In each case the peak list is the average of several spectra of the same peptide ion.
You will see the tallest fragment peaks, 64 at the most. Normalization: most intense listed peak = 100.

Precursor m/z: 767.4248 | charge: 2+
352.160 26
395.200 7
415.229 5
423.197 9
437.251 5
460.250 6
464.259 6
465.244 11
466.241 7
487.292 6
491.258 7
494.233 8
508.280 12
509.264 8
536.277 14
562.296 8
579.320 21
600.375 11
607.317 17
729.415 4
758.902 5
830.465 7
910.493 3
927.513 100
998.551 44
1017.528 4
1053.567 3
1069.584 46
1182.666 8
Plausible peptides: {"GFFLAAPTEIAIQR": "firm"}
Mods: none
Molecular formula: C72H112N18O19
Calculated mass: 1532.8351 Da
Cleavages seen: 8 of 13
Fragment assignments:
352.160 26 b3
395.200 7 ?
415.229 5 ?
423.197 9 ?
437.251 5 a4
460.250 6 ?
464.259 6 y8++
465.244 11 b4
466.241 7 b4 M+1
487.292 6 y4
491.258 7 ?
494.233 8 ?
508.280 12 a5
509.264 8 ?
536.277 14 b5
562.296 8 ?
579.320 21 a6
600.375 11 y5
607.317 17 b6
729.415 4 y6
758.902 5 p-NH3++
830.465 7 y7
910.493 3 y8-NH3
927.513 100 y8
998.551 44 y9
1017.528 4 ?
1053.567 3 ?
1069.584 46 y10
1182.666 8 y11

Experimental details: The sample analysed here came from Zea mays. Method used for fragmentation: CID.